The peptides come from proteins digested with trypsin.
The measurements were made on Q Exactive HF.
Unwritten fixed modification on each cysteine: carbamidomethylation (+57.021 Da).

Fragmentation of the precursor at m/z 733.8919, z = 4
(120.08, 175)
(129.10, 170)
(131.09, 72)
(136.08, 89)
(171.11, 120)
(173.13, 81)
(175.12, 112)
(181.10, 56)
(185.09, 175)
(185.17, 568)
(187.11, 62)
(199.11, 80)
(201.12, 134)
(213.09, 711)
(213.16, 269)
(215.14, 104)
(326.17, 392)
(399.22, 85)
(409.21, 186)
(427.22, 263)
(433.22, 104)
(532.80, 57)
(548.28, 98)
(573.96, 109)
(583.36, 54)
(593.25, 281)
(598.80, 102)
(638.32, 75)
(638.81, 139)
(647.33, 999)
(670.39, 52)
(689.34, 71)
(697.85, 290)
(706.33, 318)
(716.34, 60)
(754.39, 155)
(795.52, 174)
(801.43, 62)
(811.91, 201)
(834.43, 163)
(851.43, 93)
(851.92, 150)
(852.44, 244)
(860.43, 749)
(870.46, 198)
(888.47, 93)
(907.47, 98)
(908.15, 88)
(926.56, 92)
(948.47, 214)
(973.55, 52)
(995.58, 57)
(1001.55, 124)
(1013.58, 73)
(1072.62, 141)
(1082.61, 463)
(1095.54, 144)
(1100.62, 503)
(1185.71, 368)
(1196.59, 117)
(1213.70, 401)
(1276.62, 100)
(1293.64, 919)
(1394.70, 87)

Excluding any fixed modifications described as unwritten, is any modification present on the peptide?
Nope.

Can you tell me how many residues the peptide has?
26 residues in total.

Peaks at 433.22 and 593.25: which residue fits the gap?
Peak-to-peak difference 160.03; matches cysteine (C) with carbamidomethylation, residue mass 160.03.

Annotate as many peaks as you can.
{"y1 +R": 175.12, "y4 +GNS": 433.22, "y5 +C": 593.25, "y6 +L": 706.33, "y7 +K": 834.43, "y8 +N": 948.47, "y9 +F": 1095.54, "y9^2": 548.28, "y10 +T": 1196.59, "y10^2": 598.80, "y11 +P": 1293.64, "y11^2": 647.33, "y12 +T": 1394.70, "y12^2": 697.85, "y13^2 +L": 754.39, "y14^2 +D": 811.91, "y15^2 +P": 860.43, "y15^3": 573.96, "y24^3": 907.47, "b2 +LV": 213.16, "b7": 795.52, "b8 +M": 926.56, "b9 +S": 1013.58, "b10 +S": 1100.62, "b11 +L": 1213.70, "y7-17^2": 409.21, "y11-17": 1276.62, "y11-18^2": 638.32, "y11-17^2": 638.81, "y12-17^2": 689.34, "y15-18^2": 851.43, "y15-17^2": 851.92, "b9-18": 995.58, "b10-18": 1082.61, "a2": 185.17, "a10": 1072.62, "a11": 1185.71, "VA internal": 171.11, "SL-28 internal": 173.13, "TP-18 internal": 181.10, "PD-28 internal": 185.09, "TP internal": 199.11, "SL internal": 201.12, "PD internal": 213.09, "LT internal": 215.14, "LPD internal": 326.17, "PDLT internal": 427.22, "imm(F)": 120.08}

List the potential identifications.
LVALRLEMSSLPDLTPTFNKLCGNSR (very high)

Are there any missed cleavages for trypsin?
2, namely after R5 and K20.

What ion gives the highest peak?
Identity of m/z 647.33: y11^2 - the last 11 residues (PTFNKLCGNSR), charge 2+.

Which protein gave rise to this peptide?
Laminin subunit beta-3 (LAMB3, Q13751), residues 767 to 792.

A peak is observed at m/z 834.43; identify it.
The peak at m/z 834.43 is the ion y7, which here means the last 7 residues (KLCGNSR), charge 1+.